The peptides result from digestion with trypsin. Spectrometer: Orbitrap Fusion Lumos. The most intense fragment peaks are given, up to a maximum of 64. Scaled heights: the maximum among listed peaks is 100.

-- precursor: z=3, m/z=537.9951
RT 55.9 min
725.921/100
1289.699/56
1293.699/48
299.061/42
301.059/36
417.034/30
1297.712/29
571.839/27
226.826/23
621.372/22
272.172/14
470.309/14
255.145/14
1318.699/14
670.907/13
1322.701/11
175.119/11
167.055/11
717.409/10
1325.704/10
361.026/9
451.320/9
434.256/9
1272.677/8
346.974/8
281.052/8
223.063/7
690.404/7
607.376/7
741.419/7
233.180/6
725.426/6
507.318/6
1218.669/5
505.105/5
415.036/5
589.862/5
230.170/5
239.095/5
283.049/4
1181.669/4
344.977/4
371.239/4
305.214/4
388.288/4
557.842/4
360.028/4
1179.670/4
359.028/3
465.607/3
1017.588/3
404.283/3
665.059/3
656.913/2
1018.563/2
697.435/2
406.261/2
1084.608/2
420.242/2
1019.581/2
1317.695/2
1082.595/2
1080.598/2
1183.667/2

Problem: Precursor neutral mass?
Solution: 1610.963 Da = 3 × (m/z − 1.00728).

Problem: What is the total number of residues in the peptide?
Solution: Residue count: 8.

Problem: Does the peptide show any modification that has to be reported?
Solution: Yes, a TMTpro tag on the N-terminus and a TMTpro tag on K3.

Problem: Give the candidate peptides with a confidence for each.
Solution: (tmtpro)-EFK(tmtpro)EVVPR (almost certain)

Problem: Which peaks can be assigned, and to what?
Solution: 175.119: y1 | 255.145: y2-NH3 | 272.172: y2 | 305.214: whole tag | 371.239: y3 | 406.261: a1 | 434.256: b1 | 470.309: y4 | 507.318: b3 2+ | 571.839: b4 2+ | 589.862: y7 2+ | 621.372: b5 2+ | 670.907: b6 2+